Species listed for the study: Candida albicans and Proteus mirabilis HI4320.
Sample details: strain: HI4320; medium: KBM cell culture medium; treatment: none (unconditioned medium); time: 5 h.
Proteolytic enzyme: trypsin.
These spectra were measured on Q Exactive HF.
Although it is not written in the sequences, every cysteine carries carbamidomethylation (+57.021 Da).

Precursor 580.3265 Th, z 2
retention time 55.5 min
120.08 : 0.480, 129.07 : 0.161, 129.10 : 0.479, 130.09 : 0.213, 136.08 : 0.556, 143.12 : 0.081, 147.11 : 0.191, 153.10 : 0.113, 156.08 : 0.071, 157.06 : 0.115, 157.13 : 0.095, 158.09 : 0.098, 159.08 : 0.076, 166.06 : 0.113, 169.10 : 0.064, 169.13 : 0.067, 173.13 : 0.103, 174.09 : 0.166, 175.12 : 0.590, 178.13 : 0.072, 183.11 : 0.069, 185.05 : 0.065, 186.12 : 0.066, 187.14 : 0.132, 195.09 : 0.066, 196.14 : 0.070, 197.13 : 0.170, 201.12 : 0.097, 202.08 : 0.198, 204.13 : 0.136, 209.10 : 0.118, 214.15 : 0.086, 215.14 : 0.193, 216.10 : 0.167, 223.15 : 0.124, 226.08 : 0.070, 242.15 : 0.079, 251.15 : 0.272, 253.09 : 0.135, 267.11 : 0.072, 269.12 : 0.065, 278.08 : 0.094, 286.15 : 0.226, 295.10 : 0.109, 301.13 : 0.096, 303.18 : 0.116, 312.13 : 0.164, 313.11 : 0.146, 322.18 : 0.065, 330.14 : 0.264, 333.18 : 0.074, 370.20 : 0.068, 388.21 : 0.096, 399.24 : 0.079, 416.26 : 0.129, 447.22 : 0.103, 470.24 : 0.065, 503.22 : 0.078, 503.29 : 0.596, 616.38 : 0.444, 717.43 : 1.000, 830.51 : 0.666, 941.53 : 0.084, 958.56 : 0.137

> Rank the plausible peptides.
{"NSQLTLSLQR": "99%"}

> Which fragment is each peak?
175.12: y1
303.18: y2
416.26: y3
503.29: y4
616.38: y5
717.43: y6
830.51: y7
958.56: y8
202.08: b2
330.14: b3
158.09: y1-NH3
286.15: y2-NH3
399.24: y3-NH3
941.53: y8-NH3
185.05: b2-NH3
312.13: b3-H2O
313.11: b3-NH3
174.09: a2
173.13: int. LS-CO
183.11: int. LS-H2O
187.14: int. LT-CO
197.13: int. LT-H2O
201.12: int. LS
214.15: int. QL-CO
215.14: int. LT
216.10: int. SQ
242.15: int. QL

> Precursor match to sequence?
Using the theoretical m/z of 580.3251, one obtains an error of +2.4 ppm.

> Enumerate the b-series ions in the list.
b2 and b3.

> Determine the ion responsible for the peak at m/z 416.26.
You are looking at y3 at m/z 416.26, which corresponds to the last 3 residues (LQR), charge 1+.

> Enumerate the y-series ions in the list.
y1, y2, y3, y4, y5, y6, y7 and y8.